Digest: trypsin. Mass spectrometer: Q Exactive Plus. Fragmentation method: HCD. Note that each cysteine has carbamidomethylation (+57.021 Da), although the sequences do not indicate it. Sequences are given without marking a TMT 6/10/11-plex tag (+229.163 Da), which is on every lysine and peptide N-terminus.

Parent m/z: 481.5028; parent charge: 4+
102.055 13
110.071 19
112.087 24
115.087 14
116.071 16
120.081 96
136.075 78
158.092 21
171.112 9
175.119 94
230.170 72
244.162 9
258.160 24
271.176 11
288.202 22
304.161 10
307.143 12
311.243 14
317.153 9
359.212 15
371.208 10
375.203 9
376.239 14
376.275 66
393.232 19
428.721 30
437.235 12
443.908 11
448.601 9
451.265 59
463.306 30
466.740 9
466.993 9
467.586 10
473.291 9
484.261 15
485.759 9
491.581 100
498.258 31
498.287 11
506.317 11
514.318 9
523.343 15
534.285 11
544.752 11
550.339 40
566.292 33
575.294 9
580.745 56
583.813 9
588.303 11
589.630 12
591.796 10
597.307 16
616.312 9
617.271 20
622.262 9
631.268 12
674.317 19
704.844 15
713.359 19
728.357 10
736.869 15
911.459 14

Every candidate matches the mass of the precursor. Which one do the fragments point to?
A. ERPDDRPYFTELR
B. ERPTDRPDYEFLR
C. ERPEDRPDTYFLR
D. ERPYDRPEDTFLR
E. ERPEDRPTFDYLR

Which one? E, ERPEDRPTFDYLR. b and y ions matched in the spectrum: 5 for A, 5 for B, 10 for C, 5 for D and 15 for E.

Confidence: secure
Explained peaks: b10³⁺ 491.581; immonium F 120.081; y1 175.119; immonium Y 136.075; intact tag 230.170; y3 451.265; y4 566.292; b6-NH3²⁺ 498.258; b5²⁺ 428.721; b2²⁺ 258.160; immonium R-NH3 112.087; y2 288.202; y1-NH3 158.092; y5 713.359; b8-NH3²⁺ 597.307; b10²⁺ 736.869; b1 359.212; y11²⁺ 704.844; y7 911.459; immonium E 102.055; y8²⁺ 534.285; b2-NH3 498.287; y2-NH3 271.176; y9²⁺ 591.796; b4²⁺ 371.208; b10-NH3²⁺ 728.357